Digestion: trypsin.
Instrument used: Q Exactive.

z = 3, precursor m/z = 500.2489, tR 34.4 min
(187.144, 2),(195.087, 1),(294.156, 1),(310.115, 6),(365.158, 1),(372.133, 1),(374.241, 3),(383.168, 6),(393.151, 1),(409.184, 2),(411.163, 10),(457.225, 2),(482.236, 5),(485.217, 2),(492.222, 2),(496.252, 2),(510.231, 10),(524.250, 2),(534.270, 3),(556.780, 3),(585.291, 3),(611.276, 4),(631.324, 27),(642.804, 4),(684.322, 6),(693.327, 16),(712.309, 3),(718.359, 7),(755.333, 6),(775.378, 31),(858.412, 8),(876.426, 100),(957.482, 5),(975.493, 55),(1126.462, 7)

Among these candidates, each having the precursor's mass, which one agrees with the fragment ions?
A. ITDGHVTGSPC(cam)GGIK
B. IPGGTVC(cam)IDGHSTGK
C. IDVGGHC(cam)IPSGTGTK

Answer: A
A count of matched b and y ions gives 12 for A, 1 for B and 1 for C.

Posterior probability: 99%
Fragment matches:
| m/z | ion |
|---|---|
| 374.241 | y4 |
| 534.270 | y5 |
| 631.324 | y6 |
| 718.359 | y7 |
| 775.378 | y8 |
| 876.426 | y9 |
| 975.493 | y10 |
| 556.780 | y11²⁺ |
| 585.291 | y12²⁺ |
| 642.804 | y13²⁺ |
| 693.327 | y14²⁺ |
| 524.250 | b5 |
| 858.412 | y9-H2O |
| 957.482 | y10-H2O |
| 684.322 | y14-H2O²⁺ |
| 611.276 | b13-H2O²⁺ |
| 187.144 | a2 |
| 496.252 | a5 |
| 195.087 | internal GH |
| 294.156 | internal GHV |
| 310.115 | internal DGH |
| 372.133 | internal PC(cam)GG |
| 409.184 | internal DGHV |
| 411.163 | internal TDGH |
| 485.217 | internal PC(cam)GGI |